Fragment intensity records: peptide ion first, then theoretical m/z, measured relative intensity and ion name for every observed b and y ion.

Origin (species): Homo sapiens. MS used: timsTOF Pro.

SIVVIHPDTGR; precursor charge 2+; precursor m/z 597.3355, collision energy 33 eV
201.123	276	b2
232.140	226	y2
300.192	447	b3
333.188	356	y3
399.260	999	b4
448.215	391	y4
512.344	105	b5
545.268	868	y5
649.403	562	b6
682.327	613	y6
795.411	336	y7
861.483	216	b8
894.479	341	y8
993.548	251	y9

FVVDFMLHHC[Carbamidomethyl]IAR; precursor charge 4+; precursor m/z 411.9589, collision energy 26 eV
246.156	799	y2
359.240	858	y3
397.198	681	y6^2+
461.239	118	b4
519.260	423	y8^2+
519.271	623	y4
656.330	999	y5
793.389	588	y6
1037.513	517	y8

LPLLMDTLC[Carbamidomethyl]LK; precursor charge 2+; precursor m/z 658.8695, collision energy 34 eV
211.144	659	b2
260.197	715	y2
324.228	874	b3
420.228	726	y3
437.312	579	b4
533.312	522	y4
568.353	125	b5
634.359	999	y5
683.380	545	b6
749.386	659	y6
880.427	976	y7
897.511	159	b8
993.511	545	y8
1106.595	681	y9
1203.648	125	y10

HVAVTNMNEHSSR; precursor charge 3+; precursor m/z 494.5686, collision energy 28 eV
175.095	52	y3^2+
237.135	125	b2
243.625	302	y4^2+
254.648	453	b5^2+
262.151	182	y2
308.172	338	b3
349.183	260	y3
407.240	473	b4
430.688	666	y7^2+
486.242	999	y4
487.709	354	y8^2+
508.288	609	b5
538.233	317	y9^2+
567.261	245	b10^2+
587.767	166	y10^2+
615.284	630	y5
622.331	531	b6
623.286	161	y11^2+
654.294	312	b12^2+
672.820	281	y12^2+
729.327	812	y6
753.371	140	b7
860.368	364	y7
974.411	448	y8
1075.458	151	y9
1174.527	125	y10

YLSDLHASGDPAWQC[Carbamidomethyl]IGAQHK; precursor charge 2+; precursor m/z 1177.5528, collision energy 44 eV
483.267	206	y4
729.357	999	b6
800.394	714	b7
887.426	507	b8
1059.474	190	b10
1156.527	174	b11
1295.631	159	y11
1467.680	159	y13

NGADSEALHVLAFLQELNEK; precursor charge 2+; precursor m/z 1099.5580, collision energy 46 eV
503.282	999	y4
645.247	426	b7
758.332	240	b8
873.468	259	y7
895.390	740	b9
1020.536	906	y8
1091.573	796	y9
1107.543	389	b11
1438.733	999	b14
1440.785	185	y12

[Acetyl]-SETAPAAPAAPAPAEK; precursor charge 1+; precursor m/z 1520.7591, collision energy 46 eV
431.177	770	b4
444.245	720	y4
515.282	672	y5
599.267	999	b6
612.335	704	y6
670.304	508	b7
683.372	180	y7
851.462	835	y9
922.499	524	y10
1090.589	524	y12
1374.654	164	b15
1391.717	540	y15

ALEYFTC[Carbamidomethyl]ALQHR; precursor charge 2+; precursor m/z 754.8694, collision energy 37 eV
312.178	532	y2
314.171	999	b3
440.236	395	y3
477.234	89	b4
553.320	637	y4
624.303	193	b5
624.358	846	y5
784.388	459	y6
885.436	580	y7
956.418	169	b8
1032.504	338	y8
1069.502	97	b9
1195.568	395	y9
1197.561	81	b10
1324.610	89	y10

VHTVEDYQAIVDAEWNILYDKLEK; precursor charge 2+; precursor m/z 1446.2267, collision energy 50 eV
237.135	950	b2
389.239	317	y3
517.334	853	y4
566.293	950	b5
681.320	268	b6
795.425	244	y6
908.509	999	y7
972.442	585	b8
1043.479	244	b9

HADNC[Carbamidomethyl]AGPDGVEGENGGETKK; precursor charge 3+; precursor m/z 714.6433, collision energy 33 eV
363.635	459	b7^2+
438.173	266	b4
460.228	548	y9^2+
524.749	999	y10^2+
562.320	467	y5
598.204	201	b5
602.794	201	y12^2+
619.341	81	y6
640.752	362	b13^2+
669.241	81	b6
726.262	709	b7
733.384	218	y7
737.344	274	y15^2+
909.900	169	y18^2+
919.448	282	y9
938.342	201	b9
967.413	459	y19^2+
995.364	274	b10
998.409	459	b20^2+
1002.932	97	y20^2+
1048.491	362	y10
1094.432	314	b11
1204.580	89	y12
1409.539	81	b14

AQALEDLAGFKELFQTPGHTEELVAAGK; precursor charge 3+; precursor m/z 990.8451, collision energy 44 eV
271.140	555	b3
346.208	744	y4
384.224	400	b4
445.277	355	y5
513.267	300	b5
604.817	999	y12^2+
637.325	278	b12^2+
741.378	111	b7
812.415	366	b8
913.968	244	y17^2+
917.494	111	y9
1027.521	511	b19^2+
1051.549	311	y19^2+
1054.553	133	y10
1080.060	788	y20^2+
1115.579	577	y21^2+
1144.600	144	b11
1207.087	644	b22^2+
1208.627	111	y12
1229.634	588	y23^2+
1263.629	522	b23^2+
1294.156	133	y24^2+
1348.682	699	b25^2+
1386.726	333	b13

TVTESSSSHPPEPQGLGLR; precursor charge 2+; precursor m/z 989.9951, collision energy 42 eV
302.171	999	b3
431.214	519	b4
515.330	320	y5
740.441	733	y7
779.342	320	b8
916.401	466	b9
966.537	146	y9
1063.589	519	y10
1200.648	280	y11
1287.680	320	y12

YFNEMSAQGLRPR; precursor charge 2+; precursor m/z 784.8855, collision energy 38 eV
272.172	545	y2
311.139	373	b2
425.182	394	b3
428.273	424	y3
554.225	444	b4
598.378	111	y5
685.265	605	b5
726.437	444	y6
772.297	262	b6
797.474	101	y7
884.506	212	y8
971.393	111	b8
1015.547	999	y9
1258.632	282	y11
1297.599	232	b11
1405.700	222	y12